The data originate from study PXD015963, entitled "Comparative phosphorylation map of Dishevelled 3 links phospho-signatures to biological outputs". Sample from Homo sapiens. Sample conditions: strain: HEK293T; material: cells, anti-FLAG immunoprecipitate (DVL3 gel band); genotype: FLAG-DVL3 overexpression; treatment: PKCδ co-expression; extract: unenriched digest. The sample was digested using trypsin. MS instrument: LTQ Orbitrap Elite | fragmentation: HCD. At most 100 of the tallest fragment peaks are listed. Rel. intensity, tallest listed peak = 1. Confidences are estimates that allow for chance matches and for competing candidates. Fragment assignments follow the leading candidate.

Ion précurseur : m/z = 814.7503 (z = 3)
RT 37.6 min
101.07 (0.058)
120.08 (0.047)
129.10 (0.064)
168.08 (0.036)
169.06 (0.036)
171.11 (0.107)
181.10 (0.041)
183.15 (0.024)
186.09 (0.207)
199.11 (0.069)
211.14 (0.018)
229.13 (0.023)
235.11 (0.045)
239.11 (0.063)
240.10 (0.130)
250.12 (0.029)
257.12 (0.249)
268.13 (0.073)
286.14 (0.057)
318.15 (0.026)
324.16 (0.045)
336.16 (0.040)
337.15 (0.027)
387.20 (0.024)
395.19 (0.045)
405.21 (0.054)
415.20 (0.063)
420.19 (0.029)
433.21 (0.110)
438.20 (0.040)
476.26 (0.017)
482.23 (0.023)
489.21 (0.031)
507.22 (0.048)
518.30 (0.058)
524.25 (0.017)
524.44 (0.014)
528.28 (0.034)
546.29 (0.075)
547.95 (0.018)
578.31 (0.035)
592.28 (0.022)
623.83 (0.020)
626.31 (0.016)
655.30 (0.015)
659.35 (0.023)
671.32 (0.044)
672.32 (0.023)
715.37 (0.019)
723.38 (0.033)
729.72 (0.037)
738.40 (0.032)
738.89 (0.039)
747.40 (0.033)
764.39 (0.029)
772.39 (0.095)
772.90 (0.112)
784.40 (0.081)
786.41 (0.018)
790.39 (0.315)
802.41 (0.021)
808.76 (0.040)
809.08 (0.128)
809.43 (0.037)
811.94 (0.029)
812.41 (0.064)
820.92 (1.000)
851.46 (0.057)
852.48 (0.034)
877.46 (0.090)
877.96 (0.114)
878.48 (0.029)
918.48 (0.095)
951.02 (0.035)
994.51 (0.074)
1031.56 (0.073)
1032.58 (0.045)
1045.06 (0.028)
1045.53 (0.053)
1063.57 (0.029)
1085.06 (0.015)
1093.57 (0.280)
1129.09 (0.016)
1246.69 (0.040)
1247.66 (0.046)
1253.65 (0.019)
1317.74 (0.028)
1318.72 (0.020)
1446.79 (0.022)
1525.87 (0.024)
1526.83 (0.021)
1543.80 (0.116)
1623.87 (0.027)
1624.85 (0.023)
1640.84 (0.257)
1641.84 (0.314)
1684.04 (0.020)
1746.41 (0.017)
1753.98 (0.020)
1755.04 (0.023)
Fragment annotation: a1 at 101.07, F immonium at 120.08, b2-H2O at 168.08, b2-NH3 at 169.06, internal-PT-CO at 171.11, internal-PT-H2O at 181.10, internal-LP-CO at 183.15, b2 at 186.09, internal-PT at 199.11, internal-LP at 211.14, a3 at 229.13, internal-SF at 235.11, b3-H2O at 239.11, b3-NH3 at 240.10, b3 at 257.12, internal-PTS-H2O at 268.13, internal-PTS at 286.14, internal-TSF-H2O at 318.15, internal-PPE at 324.16, internal-TSF at 336.16, b4-NH3 at 337.15, internal-PPEA at 395.19, internal-PTSF at 433.21, b5-NH3 at 438.20, internal-PPEAS at 482.23, b6-H2O at 524.25, internal-PTSFL at 546.29, y4 at 578.31, y10++ at 623.83, internal-PEASQL at 626.31, y11++ at 659.35, b7-H2O at 671.32, y13++ at 772.39, y13++ isotope at 772.90, b8-H2O at 784.40, y6 at 790.39, b8 at 802.41, parent-H2O+++ at 808.76, parent-NH3+++ at 809.08, y14-NH3++ at 812.41, y14++ at 820.92, y15++ at 877.46, y15++ isotope at 877.96, y7 at 918.48, y17++ at 994.51, y8 at 1031.56, y19-NH3++ at 1085.06, y19++ at 1093.57, y20++ at 1129.09, y13 at 1543.80, y14 at 1640.84, y14 isotope at 1641.84
Top candidate: QGAPTSFLPPEASQLKPDRQQF
Match confidence: 99%
Chemical formula: C109H168N30O34
Theoretical neutral mass: 2441.2339 Da
Mass error: -2.0 ppm
Matched intensity: 77%
Cleavages seen: 12 of 21
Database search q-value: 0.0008
Protein: Heterogeneous nuclear ribonucleoprotein U-like protein 1 (HNRNPUL1, Q9BUJ2)
Location: 147-168
Species: Homo sapiens
Observed mass: 2441.229 Da
Residues whose order the peaks leave open: Q1-G2, P4-T5, S6-F7, P10-E11, S13-Q14, P17-D18, R19-F22